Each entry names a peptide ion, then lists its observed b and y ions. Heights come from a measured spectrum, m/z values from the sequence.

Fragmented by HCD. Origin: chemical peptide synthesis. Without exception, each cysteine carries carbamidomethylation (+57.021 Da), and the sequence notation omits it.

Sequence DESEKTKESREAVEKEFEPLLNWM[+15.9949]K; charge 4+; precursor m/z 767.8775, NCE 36
147.113 | 100 <y1>
245.077 | 92 <b2>
294.148 | 49 <y2>
332.109 | 25 <b3>
459.249 | 70 <y7²⁺>
461.151 | 7 <b4>
480.228 | 39 <y3>
594.270 | 51 <y4>
595.786 | 8 <b10²⁺>
625.969 | 23 <b16³⁺>
660.307 | 17 <b11²⁺>
674.992 | 21 <b17³⁺>
690.294 | 13 <b6>
695.826 | 27 <b12²⁺>
707.354 | 69 <y5>
718.006 | 25 <b18³⁺>
745.360 | 55 <b13²⁺>
750.357 | 23 <b19³⁺>
751.040 | 11 <y18³⁺>
788.052 | 16 <b20³⁺>
809.881 | 78 <b14²⁺>
818.389 | 46 <b7>
820.439 | 26 <y6>
873.929 | 42 <b15²⁺>
917.491 | 87 <y7>
938.450 | 36 <b16²⁺>
947.432 | 13 <b8>
1011.984 | 11 <b17²⁺>
1076.506 | 26 <b18²⁺>

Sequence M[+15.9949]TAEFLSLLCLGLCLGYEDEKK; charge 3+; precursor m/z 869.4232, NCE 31
147.113 | 30 <y1>
249.090 | 100 <b2>
275.208 | 20 <y2>
320.127 | 28 <b3>
404.250 | 14 <y3>
449.170 | 18 <b4>
519.277 | 26 <y4>
596.238 | 11 <b5>
627.805 | 6 <y10²⁺>
648.320 | 28 <y5>
656.316 | 15 <y11²⁺>
709.323 | 12 <b6>
712.858 | 10 <y12²⁺>
792.873 | 14 <y13²⁺>
796.355 | 10 <b7>
811.383 | 14 <y6>
849.415 | 19 <y14²⁺>
868.405 | 62 <y7>
905.958 | 14 <y15²⁺>
909.439 | 11 <b8>
949.474 | 32 <y16²⁺>
981.489 | 31 <y8>
1006.016 | 25 <y17²⁺>
1022.523 | 10 <b9>
1079.550 | 23 <y18²⁺>
1141.519 | 47 <y9>
1144.071 | 16 <y19²⁺>
1179.590 | 19 <y20²⁺>
1230.114 | 6 <y21²⁺>
1254.604 | 19 <y10>
1311.625 | 77 <y11>
1424.709 | 23 <y12>
1584.740 | 27 <y13>
1697.824 | 10 <y14>

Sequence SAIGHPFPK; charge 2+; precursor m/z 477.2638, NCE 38
147.113 | 12 <y1>
159.076 | 18 <b2>
244.166 | 100 <y2>
272.160 | 1 <b3>
313.176 | 4 <y5²⁺>
329.182 | 1 <b4>
341.687 | 5 <y6²⁺>
391.234 | 12 <y3>
398.229 | 4 <y7²⁺>
433.748 | 1 <y8²⁺>
466.241 | 9 <b5>
488.287 | 47 <y4>
563.294 | 3 <b6>
625.346 | 2 <y5>
682.367 | 24 <y6>
710.362 | 3 <b7>
795.451 | 9 <y7>
866.488 | 1 <y8>

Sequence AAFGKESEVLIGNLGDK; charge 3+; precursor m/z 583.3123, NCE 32
143.081 | 7 <b2>
147.113 | 3 <y1>
262.140 | 5 <y2>
290.150 | 1 <b3>
319.161 | 13 <y3>
347.171 | 1 <b4>
358.701 | 9 <y7²⁺>
410.695 | 3 <b8²⁺>
415.243 | 2 <y8²⁺>
432.245 | 10 <y4>
460.230 | 2 <b9²⁺>
475.266 | 2 <b5>
546.288 | 8 <y5>
603.310 | 100 <y6>
604.309 | 27 <b6>
691.341 | 3 <b7>
701.383 | 3 <y13²⁺>
716.394 | 70 <y7>
729.894 | 3 <y14²⁺>
803.428 | 6 <y15²⁺>
820.384 | 37 <b8>
829.478 | 29 <y8>
919.452 | 43 <b9>
928.546 | 4 <y9>
1032.536 | 16 <b10>
1144.621 | 2 <y11>
1145.620 | 1 <b11>
1273.663 | 2 <y12>

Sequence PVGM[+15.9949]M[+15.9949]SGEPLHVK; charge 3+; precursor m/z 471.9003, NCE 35
147.113 | 22 <y1>
197.128 | 15 <b2>
246.181 | 15 <y2>
254.150 | 12 <b3>
297.192 | 45 <y5²⁺>
383.240 | 35 <y3>
401.185 | 39 <b4>
496.324 | 14 <y4>
507.258 | 4 <y9²⁺>
548.221 | 8 <b5>
584.760 | 2 <b11²⁺>
593.377 | 100 <y5>
635.253 | 3 <b6>
692.274 | 10 <b7>
722.420 | 6 <y6>
779.441 | 15 <y7>
821.317 | 6 <b8>
866.473 | 7 <y8>
1013.508 | 2 <y9>

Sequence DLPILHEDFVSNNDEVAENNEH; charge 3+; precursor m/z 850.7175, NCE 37
156.077 | 100 <y1>
229.118 | 13 <b2>
285.119 | 14 <y2>
326.171 | 13 <b3>
399.162 | 19 <y3>
439.255 | 9 <b4>
513.205 | 25 <y4>
552.339 | 6 <b5>
642.248 | 20 <y5>
689.398 | 9 <b6>
713.285 | 49 <y6>
812.353 | 17 <y7>
818.441 | 8 <b7>
933.468 | 16 <b8>
941.396 | 4 <y8>
1056.423 | 5 <y9>
1080.536 | 21 <b9>
1179.604 | 11 <b10>

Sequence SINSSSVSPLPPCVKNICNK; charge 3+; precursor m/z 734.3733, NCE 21
147.113 | 9 <y1>
201.123 | 19 <b2>
315.166 | 10 <b3>
402.198 | 11 <b4>
489.230 | 8 <b5>
566.784 | 4 <y9²⁺>
615.310 | 42 <y10²⁺>
671.852 | 3 <y11²⁺>
675.331 | 9 <b7>
720.379 | 58 <y12²⁺>
762.363 | 5 <b8>
763.895 | 100 <y13²⁺>
813.429 | 30 <y14²⁺>
856.945 | 45 <y15²⁺>
900.461 | 31 <y16²⁺>
943.977 | 31 <y17²⁺>
972.500 | 8 <b10>
1000.998 | 62 <y18²⁺>

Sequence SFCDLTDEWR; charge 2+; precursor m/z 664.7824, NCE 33
175.119 | 23 <y1>
235.108 | 33 <b2>
353.661 | 1 <y5²⁺>
361.198 | 46 <y2>
395.138 | 11 <b3>
410.203 | 1 <y6²⁺>
490.241 | 37 <y3>
510.165 | 13 <b4>
547.732 | 14 <y8²⁺>
605.268 | 40 <y4>
621.266 | 1 <y9²⁺>
623.249 | 2 <b5>
706.315 | 100 <y5>
724.297 | 1 <b6>
819.400 | 67 <y6>
839.324 | 1 <b7>
934.427 | 90 <y7>
1094.457 | 100 <y8>
1241.526 | 1 <y9>

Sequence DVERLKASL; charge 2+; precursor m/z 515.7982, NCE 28
132.102 | 19 <y1>
215.103 | 24 <b2>
219.134 | 93 <y2>
290.171 | 23 <y3>
344.145 | 3 <b3>
344.229 | 11 <y6²⁺>
371.216 | 9 <b6²⁺>
406.735 | 61 <b7²⁺>
408.751 | 9 <y7²⁺>
418.266 | 13 <y4>
450.251 | 100 <b8²⁺>
458.285 | 69 <y8²⁺>
500.246 | 17 <b4>
531.350 | 7 <y5>
613.330 | 22 <b5>
687.451 | 9 <y6>
741.425 | 96 <b6>
812.462 | 62 <b7>
816.494 | 33 <y7>
899.495 | 6 <b8>

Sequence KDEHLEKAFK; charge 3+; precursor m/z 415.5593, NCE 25
147.113 | 24 <y1>
247.160 | 3 <y4²⁺>
255.619 | 8 <b4²⁺>
294.181 | 5 <y2>
312.161 | 3 <b5²⁺>
365.218 | 9 <y3>
368.224 | 19 <y6²⁺>
376.682 | 6 <b6²⁺>
436.753 | 10 <y7²⁺>
440.730 | 3 <b7²⁺>
476.248 | 7 <b8²⁺>
493.313 | 13 <y4>
501.274 | 9 <y8²⁺>
510.231 | 23 <b4>
549.783 | 32 <b9²⁺>
558.788 | 100 <y9²⁺>
622.356 | 20 <y5>
623.315 | 3 <b5>
735.440 | 10 <y6>
752.357 | 5 <b6>
872.499 | 3 <y7>

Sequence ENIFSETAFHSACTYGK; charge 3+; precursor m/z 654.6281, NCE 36
147.113 | 24 <y1>
204.134 | 59 <y2>
244.093 | 100 <b2>
357.177 | 10 <b3>
367.198 | 29 <y3>
462.206 | 25 <y8²⁺>
468.245 | 17 <y4>
535.740 | 12 <y9²⁺>
571.258 | 4 <y10²⁺>
621.782 | 16 <y11²⁺>
628.276 | 16 <y5>
686.304 | 10 <y12²⁺>
699.313 | 23 <y6>
729.820 | 28 <y13²⁺>
786.345 | 64 <y7>
803.354 | 15 <y14²⁺>
923.404 | 52 <y8>
1070.472 | 32 <y9>
1141.510 | 14 <y10>
1242.557 | 9 <y11>

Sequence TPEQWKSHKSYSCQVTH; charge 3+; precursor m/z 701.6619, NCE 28
156.077 | 100 <y1>
199.108 | 21 <b2>
257.124 | 45 <y2>
328.150 | 12 <b3>
356.193 | 6 <y3>
456.209 | 12 <b4>
484.251 | 6 <y4>
497.741 | 6 <b8²⁺>
555.256 | 19 <y9²⁺>
561.788 | 43 <b9²⁺>
605.304 | 15 <b10²⁺>
623.785 | 10 <y10²⁺>
642.288 | 8 <b5>
644.282 | 8 <y5>
667.301 | 17 <y11²⁺>
686.836 | 8 <b11²⁺>
730.352 | 4 <b12²⁺>
770.383 | 3 <b6>
810.367 | 2 <b13²⁺>
824.388 | 25 <y13²⁺>
857.415 | 5 <b7>
874.396 | 17 <b14²⁺>
888.418 | 22 <y14²⁺>
894.377 | 17 <y7>
923.931 | 29 <b15²⁺>
952.939 | 33 <y15²⁺>
974.455 | 29 <b16²⁺>
981.409 | 41 <y8>
994.474 | 7 <b8>
1001.465 | 8 <y16²⁺>
1109.504 | 7 <y9>